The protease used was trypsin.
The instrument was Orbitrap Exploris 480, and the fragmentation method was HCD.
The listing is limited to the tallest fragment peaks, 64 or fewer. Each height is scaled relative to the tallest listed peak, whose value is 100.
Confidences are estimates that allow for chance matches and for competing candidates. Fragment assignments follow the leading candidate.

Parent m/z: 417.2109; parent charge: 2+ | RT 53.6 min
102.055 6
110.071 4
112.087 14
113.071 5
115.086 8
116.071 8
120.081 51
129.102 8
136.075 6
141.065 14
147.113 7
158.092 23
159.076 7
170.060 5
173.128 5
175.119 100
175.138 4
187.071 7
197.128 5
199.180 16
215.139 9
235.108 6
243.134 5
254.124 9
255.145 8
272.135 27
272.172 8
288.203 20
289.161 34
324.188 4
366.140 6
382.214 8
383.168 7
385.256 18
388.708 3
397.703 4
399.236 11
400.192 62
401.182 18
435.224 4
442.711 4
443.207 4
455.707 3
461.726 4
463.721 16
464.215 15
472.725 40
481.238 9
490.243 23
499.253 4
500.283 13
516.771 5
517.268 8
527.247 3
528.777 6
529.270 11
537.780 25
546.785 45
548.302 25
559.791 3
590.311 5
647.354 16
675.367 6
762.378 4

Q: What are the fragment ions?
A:
- y1, 175.12
- y2, 272.17
- y3, 385.26
- y4, 500.28
- y5, 647.35
- y6, 762.38
- b2, 187.07
- y1-NH3, 158.09
- y2-NH3, 255.15
- a2, 159.08
- imm R-NH3, 112.09
- imm F, 120.08

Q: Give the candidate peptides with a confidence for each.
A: ADFDLPR 99%

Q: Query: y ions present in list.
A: y1, y2, y3, y4, y5 and y6.

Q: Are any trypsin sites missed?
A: It has none.

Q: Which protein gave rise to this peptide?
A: Molybdopterin molybdenumtransferase (moeA, Q1LLY3), residues 342 to 348.

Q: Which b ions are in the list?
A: b2.